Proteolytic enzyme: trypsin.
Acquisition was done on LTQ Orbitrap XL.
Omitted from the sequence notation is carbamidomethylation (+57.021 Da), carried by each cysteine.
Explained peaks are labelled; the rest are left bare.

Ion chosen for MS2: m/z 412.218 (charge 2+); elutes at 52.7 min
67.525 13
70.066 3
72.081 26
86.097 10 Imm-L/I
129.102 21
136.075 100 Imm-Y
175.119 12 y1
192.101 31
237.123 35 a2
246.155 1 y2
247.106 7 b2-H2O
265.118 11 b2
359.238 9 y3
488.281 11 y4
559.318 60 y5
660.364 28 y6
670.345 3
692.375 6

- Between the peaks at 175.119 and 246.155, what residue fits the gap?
  Delta = 71.036; match: alanine (A) (residue mass 71.037).

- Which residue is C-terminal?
  Residue: arginine (R).

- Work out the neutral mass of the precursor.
  By the relation M = (m/z − 1.00728) × 2, M is 822.421 Da.

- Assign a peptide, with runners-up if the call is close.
  YTAELAR - 99%

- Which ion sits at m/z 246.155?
  The peak at m/z 246.155 is y2: the last 2 residues (AR), charge 1+.

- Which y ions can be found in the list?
  y1, y2, y3, y4, y5 and y6.

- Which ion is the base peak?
  m/z 136.075: Imm-Y, the immonium ion of tyrosine.

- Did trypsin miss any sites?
  None present.